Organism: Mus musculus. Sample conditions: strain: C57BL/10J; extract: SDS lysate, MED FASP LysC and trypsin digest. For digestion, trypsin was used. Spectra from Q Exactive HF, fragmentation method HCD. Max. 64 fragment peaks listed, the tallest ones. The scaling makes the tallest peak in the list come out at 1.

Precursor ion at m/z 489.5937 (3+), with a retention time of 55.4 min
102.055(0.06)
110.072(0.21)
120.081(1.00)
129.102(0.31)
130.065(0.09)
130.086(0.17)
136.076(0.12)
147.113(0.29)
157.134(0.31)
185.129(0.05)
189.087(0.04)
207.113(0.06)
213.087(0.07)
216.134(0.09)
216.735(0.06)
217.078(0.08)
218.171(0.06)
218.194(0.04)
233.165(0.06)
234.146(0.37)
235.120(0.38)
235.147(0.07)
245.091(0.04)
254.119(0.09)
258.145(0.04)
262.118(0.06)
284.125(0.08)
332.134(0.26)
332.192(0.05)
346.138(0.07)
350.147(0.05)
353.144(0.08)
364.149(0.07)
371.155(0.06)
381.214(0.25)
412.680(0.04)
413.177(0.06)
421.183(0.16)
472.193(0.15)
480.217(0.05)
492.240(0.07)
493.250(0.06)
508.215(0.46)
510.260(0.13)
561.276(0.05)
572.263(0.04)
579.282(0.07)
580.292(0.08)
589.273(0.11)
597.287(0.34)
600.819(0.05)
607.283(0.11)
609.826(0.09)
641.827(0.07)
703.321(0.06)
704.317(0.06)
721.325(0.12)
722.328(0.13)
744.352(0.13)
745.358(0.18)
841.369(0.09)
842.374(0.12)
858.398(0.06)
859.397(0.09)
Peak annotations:
| m/z | ion |
|---|---|
| 147.113 | y1 |
| 332.192 | y3 |
| 641.827 | y10 2+ |
| 185.129 | b2 |
| 129.102 | y1-H2O |
| 130.086 | y1-NH3 |
| 258.145 | y2-NH3 |
| 609.826 | y10-CH4SO 2+ |
| 157.134 | a2 |
| 102.055 | imm. E |
| 136.076 | imm. Y |
Sequences that fit:
#1 AIEEYM[+15.9949]RLIGQK, 90%
PTMs: oxidation on M6 | Formula: C64H107N17O20S | Mass error: -0.4 ppm | Bond coverage: 3 of 11 | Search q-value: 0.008 | Source protein: Ras/Rap GTPase-activating protein SynGAP (Syngap1, F6SEU4) | Location: 493-504 | Protein's organism: Mus musculus
Likely co-fragmented peptide: HPDASVNFSEFSK, charge 3, m/z 488.90; its peaks: y2 234.146, b2 235.120, b3 350.147, y3 381.214, b4 421.183, b5 508.215, y5 597.287, b6 607.283, b7 721.325, y6 744.352, y7 858.398